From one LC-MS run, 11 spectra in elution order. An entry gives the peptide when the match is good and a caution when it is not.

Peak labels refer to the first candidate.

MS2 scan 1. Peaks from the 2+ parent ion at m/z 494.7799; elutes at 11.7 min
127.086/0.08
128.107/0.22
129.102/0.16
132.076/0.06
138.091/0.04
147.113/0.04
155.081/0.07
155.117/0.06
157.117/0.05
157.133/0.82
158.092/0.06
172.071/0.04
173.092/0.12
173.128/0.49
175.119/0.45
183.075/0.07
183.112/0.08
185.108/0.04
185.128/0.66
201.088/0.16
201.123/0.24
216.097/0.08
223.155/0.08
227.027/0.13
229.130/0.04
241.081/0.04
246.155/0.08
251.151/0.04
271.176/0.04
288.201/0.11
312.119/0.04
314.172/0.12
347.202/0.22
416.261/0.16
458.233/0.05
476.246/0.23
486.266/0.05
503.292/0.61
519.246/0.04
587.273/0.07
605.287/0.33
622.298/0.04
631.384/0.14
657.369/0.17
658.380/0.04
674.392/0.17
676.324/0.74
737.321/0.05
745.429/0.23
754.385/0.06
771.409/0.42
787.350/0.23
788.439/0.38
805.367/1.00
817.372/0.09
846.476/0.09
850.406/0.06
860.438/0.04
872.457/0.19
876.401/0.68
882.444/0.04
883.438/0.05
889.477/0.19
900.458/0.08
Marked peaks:
- 175.12: y(1)
- 288.20: y(2)
- 416.26: y(3)
- 503.29: y(4)
- 674.39: y(5)
- 788.44: y(6)
- 889.48: y(7)
- 201.12: b(2)
- 486.27: b(4)
- 158.09: y(1)-NH3
- 271.18: y(2)-NH3
- 657.37: y(5)-NH3
- 771.41: y(6)-NH3
- 872.46: y(7)-NH3
- 183.11: b(2)-H2O
- 173.13: a(2)
Sequences that fit:
1) VTNK[+43.0058]SQIR: 90%
Mass error: -0.9 ppm
Backbone bonds with an ion: 7 of 7
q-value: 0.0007

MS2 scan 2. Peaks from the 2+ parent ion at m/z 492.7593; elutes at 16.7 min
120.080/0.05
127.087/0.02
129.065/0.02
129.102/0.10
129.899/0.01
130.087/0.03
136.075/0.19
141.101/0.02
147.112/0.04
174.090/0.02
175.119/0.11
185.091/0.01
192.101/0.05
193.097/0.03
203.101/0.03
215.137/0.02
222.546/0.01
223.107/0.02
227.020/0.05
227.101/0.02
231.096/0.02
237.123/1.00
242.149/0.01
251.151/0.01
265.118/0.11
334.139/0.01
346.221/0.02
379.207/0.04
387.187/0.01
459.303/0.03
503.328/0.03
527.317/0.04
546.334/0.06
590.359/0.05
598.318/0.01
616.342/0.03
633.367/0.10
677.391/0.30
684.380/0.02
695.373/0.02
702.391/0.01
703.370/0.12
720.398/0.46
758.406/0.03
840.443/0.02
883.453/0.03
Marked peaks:
- 175.12: y(1)
- 346.22: y(2)
- 459.30: y(3)
- 546.33: y(4)
- 633.37: y(5)
- 720.40: y(6)
- 883.45: y(7)
- 265.12: b(2)
- 616.34: y(5)-NH3
- 702.39: y(6)-H2O
- 703.37: y(6)-NH3
- 334.14: b(3)-H2O
- 237.12: a(2)
- 136.08: imm. Y
Sequences that fit:
1) TYSSSLK[+43.0058]R: 90%
Mass error: +0.4 ppm
Backbone bonds with an ion: 7 of 7
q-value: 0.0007

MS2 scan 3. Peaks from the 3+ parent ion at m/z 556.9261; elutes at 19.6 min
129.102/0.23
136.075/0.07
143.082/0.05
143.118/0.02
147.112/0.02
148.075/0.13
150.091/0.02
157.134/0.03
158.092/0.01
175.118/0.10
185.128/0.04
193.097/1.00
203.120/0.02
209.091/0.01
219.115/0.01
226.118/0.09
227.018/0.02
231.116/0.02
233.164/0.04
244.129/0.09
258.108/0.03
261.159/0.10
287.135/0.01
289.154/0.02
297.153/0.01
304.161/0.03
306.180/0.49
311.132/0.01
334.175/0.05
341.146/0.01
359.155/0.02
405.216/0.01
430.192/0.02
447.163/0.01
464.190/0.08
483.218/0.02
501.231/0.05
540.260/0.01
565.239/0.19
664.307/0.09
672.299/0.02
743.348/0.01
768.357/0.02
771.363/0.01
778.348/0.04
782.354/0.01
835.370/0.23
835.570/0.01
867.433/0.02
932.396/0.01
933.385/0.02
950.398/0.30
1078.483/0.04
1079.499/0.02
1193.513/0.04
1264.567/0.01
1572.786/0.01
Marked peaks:
- 175.12: y(1)
- 304.16: y(2)
- 464.19: y(3)
- 565.24: y(4)
- 664.31: y(5)
- 778.35: y(6)
- 835.37: y(7)
- 950.40: y(8)
- 1078.48: y(9)
- 1193.51: y(10)
- 1264.57: y(11)
- 334.18: b(2)
- 405.22: b(3)
- 158.09: y(1)-NH3
- 287.14: y(2)-NH3
- 447.16: y(3)-NH3
- 932.40: y(8)-H2O
- 193.10: a(1)
- 306.18: a(2)
- 143.08: internal-AA
- 157.13: internal-LA-CO
- 185.13: internal-LA
- 244.13: internal-DK
- 258.11: internal-AAD
- 359.16: internal-DKD
- 430.19: internal-ADKD
- 136.08: imm. Y
Sequences that fit:
1) [+57.0215]-YLAADKDGNVTC[+57.0215]ER: 75%

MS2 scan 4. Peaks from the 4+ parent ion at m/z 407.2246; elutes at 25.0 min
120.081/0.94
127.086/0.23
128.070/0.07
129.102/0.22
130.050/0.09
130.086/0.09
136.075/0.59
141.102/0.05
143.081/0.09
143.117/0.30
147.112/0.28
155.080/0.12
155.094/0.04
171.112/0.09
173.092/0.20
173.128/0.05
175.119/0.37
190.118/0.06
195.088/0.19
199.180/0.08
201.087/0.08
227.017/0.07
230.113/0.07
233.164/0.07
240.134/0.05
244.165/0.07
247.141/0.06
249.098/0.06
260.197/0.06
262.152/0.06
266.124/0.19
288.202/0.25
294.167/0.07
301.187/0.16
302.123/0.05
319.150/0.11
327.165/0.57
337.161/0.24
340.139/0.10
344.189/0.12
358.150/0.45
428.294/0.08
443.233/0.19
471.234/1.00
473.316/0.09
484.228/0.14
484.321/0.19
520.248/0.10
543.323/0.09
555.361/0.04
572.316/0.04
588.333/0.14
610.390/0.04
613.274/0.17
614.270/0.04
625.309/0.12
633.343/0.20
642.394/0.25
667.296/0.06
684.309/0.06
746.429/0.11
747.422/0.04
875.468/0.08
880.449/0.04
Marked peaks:
- 175.12: y(1)
- 288.20: y(2)
- 473.32: y(3)
- 880.45: y(6)
- 294.17: b(2)
- 633.34: b(5)
- 746.43: b(6)
- 875.47: b(7)
- 136.08: imm. Y
Sequences that fit:
1) HRPELIEYDK[+57.0215]LR: 70%

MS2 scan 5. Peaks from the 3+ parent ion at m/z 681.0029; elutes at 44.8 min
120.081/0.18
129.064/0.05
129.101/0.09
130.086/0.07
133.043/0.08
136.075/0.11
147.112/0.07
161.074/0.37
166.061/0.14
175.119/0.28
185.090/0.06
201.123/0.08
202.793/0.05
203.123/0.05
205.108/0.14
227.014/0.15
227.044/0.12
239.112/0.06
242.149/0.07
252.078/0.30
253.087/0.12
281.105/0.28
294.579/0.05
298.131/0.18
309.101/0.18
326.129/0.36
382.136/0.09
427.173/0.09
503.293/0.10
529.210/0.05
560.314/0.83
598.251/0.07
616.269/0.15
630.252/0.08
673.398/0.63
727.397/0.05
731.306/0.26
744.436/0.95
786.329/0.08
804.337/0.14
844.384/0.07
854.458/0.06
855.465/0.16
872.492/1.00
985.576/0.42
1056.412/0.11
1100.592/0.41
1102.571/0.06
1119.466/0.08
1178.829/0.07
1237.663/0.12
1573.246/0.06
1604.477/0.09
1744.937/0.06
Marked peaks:
- 175.12: y(1)
- 503.29: y(4)
- 560.31: y(5)
- 673.40: y(6)
- 744.44: y(7)
- 872.49: y(8)
- 985.58: y(9)
- 1100.59: y(10)
- 1237.66: y(11)
- 326.13: b(2)
- 427.17: b(3)
- 804.34: b(6)
- 1056.41: b(8)
- 855.47: y(8)-NH3
- 786.33: b(6)-H2O
- 161.07: a(1)
- 298.13: a(2)
- 239.11: internal-HT
- 242.15: internal-IQ
- 382.14: internal-EHD
- 120.08: imm. F
Sequences that fit:
1) [+57.0215]-MHTTFEHDIQALGTQVR: 50%
2) MH[+57.0215]TTFEHDIQALGTQVR: 20%
The fragments leave the site open.

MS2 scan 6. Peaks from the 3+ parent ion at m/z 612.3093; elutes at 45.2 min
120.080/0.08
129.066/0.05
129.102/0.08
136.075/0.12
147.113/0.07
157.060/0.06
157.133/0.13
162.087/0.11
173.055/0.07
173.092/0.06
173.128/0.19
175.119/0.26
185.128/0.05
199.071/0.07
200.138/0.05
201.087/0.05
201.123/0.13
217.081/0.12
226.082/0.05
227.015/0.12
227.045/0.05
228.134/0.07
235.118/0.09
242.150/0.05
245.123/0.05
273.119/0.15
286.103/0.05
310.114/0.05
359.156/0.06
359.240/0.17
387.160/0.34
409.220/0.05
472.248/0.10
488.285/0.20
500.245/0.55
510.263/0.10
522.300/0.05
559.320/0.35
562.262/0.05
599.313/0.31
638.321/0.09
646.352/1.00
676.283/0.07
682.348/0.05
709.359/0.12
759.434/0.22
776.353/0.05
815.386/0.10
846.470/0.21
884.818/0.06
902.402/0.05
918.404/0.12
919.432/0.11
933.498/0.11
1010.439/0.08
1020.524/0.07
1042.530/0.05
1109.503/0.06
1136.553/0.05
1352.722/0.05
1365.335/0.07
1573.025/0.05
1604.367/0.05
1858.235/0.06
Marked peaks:
- 175.12: y(1)
- 359.24: y(3)
- 488.29: y(4)
- 559.32: y(5)
- 646.35: y(6)
- 759.43: y(7)
- 846.47: y(8)
- 933.50: y(9)
- 1020.52: y(10)
- 273.12: b(2)
- 387.16: b(3)
- 500.25: b(4)
- 599.31: b(5)
- 815.39: b(7)
- 682.35: b(6)-H2O
- 245.12: a(2)
- 472.25: a(4)
- 157.13: internal-AI-CO
- 173.09: internal-AE-CO
- 173.13: internal-VT-CO
- 185.13: internal-AI
- 199.07: internal-TD-H2O
- 200.14: internal-NI-CO
- 201.09: internal-AE
- 201.12: internal-VT
- 217.08: internal-TD
- 228.13: internal-NI
- 359.16: internal-SAEA
Sequences that fit:
1) [+57.0215]-SQNIVTDSSSLSAEAIR: 75%

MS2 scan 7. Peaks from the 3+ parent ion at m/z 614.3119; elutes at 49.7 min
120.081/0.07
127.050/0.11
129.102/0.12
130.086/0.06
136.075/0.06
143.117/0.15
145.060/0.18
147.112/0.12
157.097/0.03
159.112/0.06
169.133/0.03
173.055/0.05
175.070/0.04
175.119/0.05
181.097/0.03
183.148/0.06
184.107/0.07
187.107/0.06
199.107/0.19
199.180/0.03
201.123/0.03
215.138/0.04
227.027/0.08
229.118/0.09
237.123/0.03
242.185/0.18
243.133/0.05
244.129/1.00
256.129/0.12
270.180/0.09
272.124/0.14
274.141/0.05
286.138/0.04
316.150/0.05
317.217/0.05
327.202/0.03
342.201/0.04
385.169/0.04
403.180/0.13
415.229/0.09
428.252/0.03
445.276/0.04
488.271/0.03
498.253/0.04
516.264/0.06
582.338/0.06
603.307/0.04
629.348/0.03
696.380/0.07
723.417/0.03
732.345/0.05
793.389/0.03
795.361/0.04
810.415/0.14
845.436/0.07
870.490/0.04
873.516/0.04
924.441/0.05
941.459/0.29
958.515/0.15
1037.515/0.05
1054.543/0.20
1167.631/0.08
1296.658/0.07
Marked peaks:
- 147.11: y(1)
- 317.22: y(3)
- 159.11: y(3)^2+
- 445.28: y(4)
- 582.34: y(5)
- 696.38: y(6)
- 810.42: y(7)
- 941.46: y(8)
- 1054.54: y(9)
- 1167.63: y(10)
- 1296.66: y(11)
- 173.06: b(1)
- 272.12: b(2)
- 129.10: y(1)-H2O
- 130.09: y(1)-NH3
- 242.19: y(2)-H2O
- 428.25: y(4)-NH3
- 793.39: y(7)-NH3
- 924.44: y(8)-NH3
- 1037.52: y(9)-NH3
- 145.06: a(1)
- 244.13: a(2)
- 175.07: internal-SS
- 187.11: internal-VS
- 201.12: internal-VE-CO
- 215.14: internal-EL-CO
- 229.12: internal-VE
- 243.13: internal-EL
- 256.13: internal-VSS-H2O
- 274.14: internal-VSS
- 316.15: internal-SVE
- 342.20: internal-VEL
- 403.18: internal-SSVE
Sequences that fit:
1) [+57.0215]-DVSSVELLMNNHQGIK: 85%
Mass error: -0.6 ppm
Backbone bonds with an ion: 12 of 15
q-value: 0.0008

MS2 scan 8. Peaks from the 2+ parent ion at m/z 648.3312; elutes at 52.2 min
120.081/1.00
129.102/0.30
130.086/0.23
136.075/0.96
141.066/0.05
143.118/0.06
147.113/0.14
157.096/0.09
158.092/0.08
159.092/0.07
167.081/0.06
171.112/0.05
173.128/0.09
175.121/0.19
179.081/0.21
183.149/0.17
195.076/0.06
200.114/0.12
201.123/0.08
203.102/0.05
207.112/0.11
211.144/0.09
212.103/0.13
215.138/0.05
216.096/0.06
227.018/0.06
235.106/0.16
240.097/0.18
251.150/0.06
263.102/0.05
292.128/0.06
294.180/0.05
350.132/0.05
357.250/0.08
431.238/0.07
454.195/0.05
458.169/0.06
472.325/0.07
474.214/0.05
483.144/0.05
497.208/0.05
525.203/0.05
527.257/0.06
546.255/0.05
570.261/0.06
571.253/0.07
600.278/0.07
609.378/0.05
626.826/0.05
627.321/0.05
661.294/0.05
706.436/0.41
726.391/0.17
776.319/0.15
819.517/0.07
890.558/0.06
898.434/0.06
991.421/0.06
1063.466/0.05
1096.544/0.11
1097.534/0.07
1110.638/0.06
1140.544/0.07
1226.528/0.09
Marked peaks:
- 175.12: y(1)
- 726.39: y(6)
- 898.43: y(8)
- 1096.54: y(10)
- 200.11: b(1)
- 570.26: b(5)
- 158.09: y(1)-NH3
- 991.42: b(9)-NH3
- 292.13: internal-GFS
- 120.08: imm. F
Sequences that fit:
1) [+43.0058]-RPTGDFGFSLR: 30%

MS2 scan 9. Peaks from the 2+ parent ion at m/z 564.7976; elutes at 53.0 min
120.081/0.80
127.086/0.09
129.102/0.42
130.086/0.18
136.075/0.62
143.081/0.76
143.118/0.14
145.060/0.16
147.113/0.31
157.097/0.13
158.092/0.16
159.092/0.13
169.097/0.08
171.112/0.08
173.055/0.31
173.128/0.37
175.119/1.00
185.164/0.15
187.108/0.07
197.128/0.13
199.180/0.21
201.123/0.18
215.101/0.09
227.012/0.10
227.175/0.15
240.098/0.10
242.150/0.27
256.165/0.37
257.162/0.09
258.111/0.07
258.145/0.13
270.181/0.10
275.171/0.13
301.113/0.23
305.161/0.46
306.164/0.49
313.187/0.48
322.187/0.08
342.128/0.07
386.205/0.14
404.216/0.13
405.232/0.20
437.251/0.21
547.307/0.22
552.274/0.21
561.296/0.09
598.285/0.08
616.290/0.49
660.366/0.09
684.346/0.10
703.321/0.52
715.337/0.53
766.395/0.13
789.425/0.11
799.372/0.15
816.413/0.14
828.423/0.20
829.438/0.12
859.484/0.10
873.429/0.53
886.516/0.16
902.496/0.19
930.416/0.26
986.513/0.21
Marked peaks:
- 147.11: y(1)
- 275.17: y(2)
- 404.22: y(3)
- 616.29: y(5)
- 703.32: y(6)
- 816.41: y(7)
- 873.43: y(8)
- 986.51: y(9)
- 143.08: b(1)
- 256.17: b(2)
- 313.19: b(3)
- 129.10: y(1)-H2O
- 130.09: y(1)-NH3
- 257.16: y(2)-H2O
- 258.15: y(2)-NH3
- 386.21: y(3)-H2O
- 598.29: y(5)-H2O
- 342.13: internal-PDE
Sequences that fit:
1) [+43.0058]-VLGISPDEQK: 90%
Mass error: -1.4 ppm
Backbone bonds with an ion: 8 of 9
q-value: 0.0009

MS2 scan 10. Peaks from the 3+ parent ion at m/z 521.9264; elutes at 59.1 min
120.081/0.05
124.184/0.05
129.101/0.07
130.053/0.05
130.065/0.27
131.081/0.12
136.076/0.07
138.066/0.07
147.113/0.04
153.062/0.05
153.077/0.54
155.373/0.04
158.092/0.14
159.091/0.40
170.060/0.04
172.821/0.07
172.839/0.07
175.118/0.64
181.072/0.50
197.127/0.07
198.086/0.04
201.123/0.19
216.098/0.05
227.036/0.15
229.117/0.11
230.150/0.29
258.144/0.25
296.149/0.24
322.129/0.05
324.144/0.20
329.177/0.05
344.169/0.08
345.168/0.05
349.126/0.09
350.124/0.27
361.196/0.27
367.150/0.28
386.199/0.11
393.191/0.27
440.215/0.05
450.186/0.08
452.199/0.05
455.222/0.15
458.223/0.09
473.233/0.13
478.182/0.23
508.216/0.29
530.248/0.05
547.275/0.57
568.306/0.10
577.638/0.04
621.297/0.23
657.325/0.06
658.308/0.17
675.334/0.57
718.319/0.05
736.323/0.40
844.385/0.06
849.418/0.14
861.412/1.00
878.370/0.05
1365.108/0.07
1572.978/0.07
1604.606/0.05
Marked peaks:
- 175.12: y(1)
- 393.19: y(3)
- 508.22: y(4)
- 621.30: y(5)
- 736.32: y(6)
- 849.42: y(7)
- 258.14: b(2)
- 386.20: b(3)
- 473.23: b(4)
- 158.09: y(1)-NH3
- 718.32: y(6)-H2O
- 455.22: b(4)-H2O
- 568.31: b(5)-H2O
- 131.08: a(1)
- 230.15: a(2)
- 458.22: internal-QSLE
Sequences that fit:
1) [+57.0215]-TVQSLEIDLDSMR: 65%

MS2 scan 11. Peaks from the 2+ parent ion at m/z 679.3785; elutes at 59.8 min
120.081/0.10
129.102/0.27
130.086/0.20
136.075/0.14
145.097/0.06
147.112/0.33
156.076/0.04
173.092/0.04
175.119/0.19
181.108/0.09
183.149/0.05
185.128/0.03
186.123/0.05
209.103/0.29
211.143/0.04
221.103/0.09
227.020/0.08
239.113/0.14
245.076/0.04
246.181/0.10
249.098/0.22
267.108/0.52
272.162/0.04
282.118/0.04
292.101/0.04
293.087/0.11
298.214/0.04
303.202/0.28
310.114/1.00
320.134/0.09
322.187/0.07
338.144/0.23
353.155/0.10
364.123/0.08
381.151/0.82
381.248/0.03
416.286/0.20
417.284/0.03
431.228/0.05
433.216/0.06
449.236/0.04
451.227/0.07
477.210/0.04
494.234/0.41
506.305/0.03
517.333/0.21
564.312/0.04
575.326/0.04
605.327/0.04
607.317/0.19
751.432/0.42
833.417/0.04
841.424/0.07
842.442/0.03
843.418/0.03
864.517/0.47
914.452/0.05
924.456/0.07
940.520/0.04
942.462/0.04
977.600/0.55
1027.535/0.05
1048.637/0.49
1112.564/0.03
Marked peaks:
- 147.11: y(1)
- 246.18: y(2)
- 303.20: y(3)
- 416.29: y(4)
- 517.33: y(5)
- 751.43: y(7)
- 864.52: y(8)
- 977.60: y(9)
- 1048.64: y(10)
- 310.11: b(2)
- 381.15: b(3)
- 494.23: b(4)
- 607.32: b(5)
- 841.42: b(7)
- 942.46: b(8)
- 1112.56: b(10)
- 129.10: y(1)-H2O
- 130.09: y(1)-NH3
- 292.10: b(2)-H2O
- 924.46: b(8)-H2O
- 282.12: a(2)
- 353.16: a(3)
- 181.11: internal-HA-CO
- 185.13: internal-AL
- 209.10: internal-HA
- 272.16: internal-TLG
- 298.21: internal-ALL
- 322.19: internal-HAL
- 449.24: internal-LAYT
- 136.08: imm. Y
Sequences that fit:
1) [+43.0058]-EHALLAYTLGVK: 90%
Mass error: +1.7 ppm
Backbone bonds with an ion: 9 of 11
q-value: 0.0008

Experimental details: This sample is of Homo sapiens origin. Conditions of this sample: strain: HepG2-NTCP-K7; material: cell extract; time: 5 min; extract: streptavidin bead pull-down, urea elution. Proteins were subjected to digestion with trypsin. MS2 spectra: HCD, acquired on Orbitrap Exploris 480.